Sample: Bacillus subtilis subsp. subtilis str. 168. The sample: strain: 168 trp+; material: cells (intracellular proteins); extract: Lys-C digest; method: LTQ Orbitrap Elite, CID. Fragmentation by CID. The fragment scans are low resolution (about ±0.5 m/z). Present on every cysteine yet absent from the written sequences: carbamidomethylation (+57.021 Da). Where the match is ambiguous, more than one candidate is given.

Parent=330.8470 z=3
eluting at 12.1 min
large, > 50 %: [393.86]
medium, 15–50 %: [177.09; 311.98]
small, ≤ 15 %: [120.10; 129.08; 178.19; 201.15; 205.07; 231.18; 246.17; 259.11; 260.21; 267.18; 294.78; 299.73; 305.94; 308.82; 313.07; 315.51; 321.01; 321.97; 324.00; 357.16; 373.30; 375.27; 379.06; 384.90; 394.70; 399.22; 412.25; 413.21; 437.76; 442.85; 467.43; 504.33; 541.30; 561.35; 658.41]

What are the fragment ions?
immonium F = 120.10, y1-H2O = 129.08, a2 = 177.09, b2 = 205.07, y2 = 246.17, b6++ = 308.82, y8+++ = 311.98, y3-H2O = 357.16, b7++ = 373.30, y3 = 375.27, y7-H2O++ = 384.90, y7++ = 393.86, y8++ = 467.43, y4 = 504.33, y5 = 561.35, y6 = 658.41

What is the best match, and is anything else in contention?
1. GFKPGEEVK	near certain, 99%